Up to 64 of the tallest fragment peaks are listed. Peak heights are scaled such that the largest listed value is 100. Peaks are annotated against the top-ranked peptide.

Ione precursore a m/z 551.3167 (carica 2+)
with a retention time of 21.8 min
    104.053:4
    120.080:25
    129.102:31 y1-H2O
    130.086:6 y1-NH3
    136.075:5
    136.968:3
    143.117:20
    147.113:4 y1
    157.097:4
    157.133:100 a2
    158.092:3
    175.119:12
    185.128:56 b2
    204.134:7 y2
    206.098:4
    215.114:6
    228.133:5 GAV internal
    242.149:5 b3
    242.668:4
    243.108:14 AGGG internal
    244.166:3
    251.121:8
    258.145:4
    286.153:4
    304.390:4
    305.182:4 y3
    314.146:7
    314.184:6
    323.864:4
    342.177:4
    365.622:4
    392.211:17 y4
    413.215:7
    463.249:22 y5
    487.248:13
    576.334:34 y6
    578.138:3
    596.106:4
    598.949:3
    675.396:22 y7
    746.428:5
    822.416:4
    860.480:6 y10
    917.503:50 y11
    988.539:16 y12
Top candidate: LAGGGAVLASTGK
Match confidence: 99%
Theoretical neutral mass: 1100.6190 Da
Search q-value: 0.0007
Protein match: Ribosome biogenesis protein NOP53 (PCOR1329_LOCUS23675, A0ABN9RZY7)
Residues: 117-129

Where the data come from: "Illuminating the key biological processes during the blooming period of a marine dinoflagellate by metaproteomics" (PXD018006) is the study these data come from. The sample is from Prorocentrum donghaiense. Digestion was done with trypsin. Peptides were fragmented with HCD and the spectra were recorded on Q Exactive HF.